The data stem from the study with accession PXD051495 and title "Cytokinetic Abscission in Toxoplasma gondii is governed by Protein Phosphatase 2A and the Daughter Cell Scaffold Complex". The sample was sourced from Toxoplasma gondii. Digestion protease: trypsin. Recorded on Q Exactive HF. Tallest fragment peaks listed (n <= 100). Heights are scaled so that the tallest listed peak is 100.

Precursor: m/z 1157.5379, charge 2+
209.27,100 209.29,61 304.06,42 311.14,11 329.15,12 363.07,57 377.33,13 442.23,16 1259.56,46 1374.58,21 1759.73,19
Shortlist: {"EGAALIEQQDPAGFQEYYER": "probable, 90%"}
PTMs: none | Error: +2.7 ppm | Share of listed intensity explained: 29% | Backbone bonds with an ion: 4 of 19 | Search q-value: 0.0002 | From protein: Memo family protein (TGME49_227840, A0A125YPK9) | Measured neutral mass: 2313.061 Da | Order not shown by the fragments: E1-L5, E7-Q9, P11-R20
Identified fragments: 1259.56 = y(10) | 1374.58 = y(11) | 1759.73 = y(14) | 442.23 = b(5) | 311.14 = b(4)-H2O